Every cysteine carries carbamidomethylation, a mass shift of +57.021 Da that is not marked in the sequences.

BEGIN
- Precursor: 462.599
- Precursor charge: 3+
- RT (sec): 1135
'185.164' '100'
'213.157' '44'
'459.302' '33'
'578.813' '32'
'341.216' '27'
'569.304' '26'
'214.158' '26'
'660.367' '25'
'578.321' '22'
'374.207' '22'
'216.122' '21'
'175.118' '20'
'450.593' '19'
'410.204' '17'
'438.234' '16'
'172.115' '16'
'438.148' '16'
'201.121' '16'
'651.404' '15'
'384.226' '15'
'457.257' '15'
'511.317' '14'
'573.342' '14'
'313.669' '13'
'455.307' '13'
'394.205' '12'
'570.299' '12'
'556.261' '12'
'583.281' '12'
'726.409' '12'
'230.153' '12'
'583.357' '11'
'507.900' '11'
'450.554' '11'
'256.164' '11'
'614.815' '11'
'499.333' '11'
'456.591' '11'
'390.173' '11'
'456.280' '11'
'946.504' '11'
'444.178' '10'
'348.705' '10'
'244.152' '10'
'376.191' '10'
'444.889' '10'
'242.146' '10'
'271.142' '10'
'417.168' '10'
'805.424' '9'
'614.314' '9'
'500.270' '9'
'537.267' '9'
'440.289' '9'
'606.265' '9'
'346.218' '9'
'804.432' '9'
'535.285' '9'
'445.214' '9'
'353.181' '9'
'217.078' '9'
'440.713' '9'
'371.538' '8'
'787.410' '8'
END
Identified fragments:
a2: 185.164
b2: 213.157
y3: 459.302
y11-NH3 2+: 578.813
b3: 341.216
y5: 660.367
y11-H2O 2+: 578.321
y6 2+: 374.207
y1: 175.118
y8 2+: 438.234
b5: 511.317
y4: 573.342
y7-NH3 2+: 394.205
b8: 726.409
y3 2+: 230.153
precursor-H2O 3+: 456.591
y9: 946.504
int. IQ: 242.146
b4: 440.289
y2: 346.218
y7: 804.432
y7-NH3: 787.410
Proposed peptide: VIQVAAGSSNLK[Carbamyl]R
Reliability: 0.90
Runners-up: none found
Theoretical neutral mass: 1384.7787 Da
Matched intensity: 48%
Bond coverage: 11 of 12
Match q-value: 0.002
From protein: Aldehyde dehydrogenase, mitochondrial (ALDH2, P05091)
Position in protein: 269-281
Species: Homo sapiens
Measured neutral mass: 1384.775 Da
Order not shown by the fragments: V1-I2

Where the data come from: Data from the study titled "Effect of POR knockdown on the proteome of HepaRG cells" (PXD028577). Sample organism: Homo sapiens. Proteomic effects of CRISPR/Cas9-mediated POR knockdown in the human hepatic cell line HepaRG were studied. Two independent POR knockdown lines were compared with a vector control line using label-free LC-MS/MS, with three biological replicates each. Experimental condition: strain: HepaRG; material: differentiated HepaRG cells; genotype: vector control. Cleaved with trypsin. Acquisition instrument: 6550 iFunnel Q-TOF LC/MS.